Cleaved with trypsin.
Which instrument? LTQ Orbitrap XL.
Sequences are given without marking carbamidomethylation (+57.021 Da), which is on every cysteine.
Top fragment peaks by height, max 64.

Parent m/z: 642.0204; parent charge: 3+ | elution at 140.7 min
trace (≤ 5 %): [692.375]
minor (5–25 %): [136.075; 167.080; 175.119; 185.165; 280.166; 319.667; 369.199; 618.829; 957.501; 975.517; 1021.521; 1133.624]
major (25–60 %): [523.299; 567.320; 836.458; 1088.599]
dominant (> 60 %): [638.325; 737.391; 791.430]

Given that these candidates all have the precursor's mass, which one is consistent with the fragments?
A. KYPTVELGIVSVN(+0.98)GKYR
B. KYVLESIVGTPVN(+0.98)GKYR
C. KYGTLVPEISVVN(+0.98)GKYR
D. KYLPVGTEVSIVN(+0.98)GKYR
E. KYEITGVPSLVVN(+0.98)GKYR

E, i.e. KYEITGVPSLVVN(+0.98)GKYR. The number of matched b and y ions is 6 for A, 6 for B, 8 for C, 6 for D and 12 for E.

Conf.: 99%
Assignments: y6 (737.391) | y5 (638.325) | b7 (791.430) | y4 (523.299) | y7 (836.458) | y10++ (567.320) | b10 (1088.599) | y10 (1133.624) | b9-H2O (957.501) | b9 (975.517) | y1 (175.119) | Imm-Y (136.075) | y6++ (369.199) | y5++ (319.667)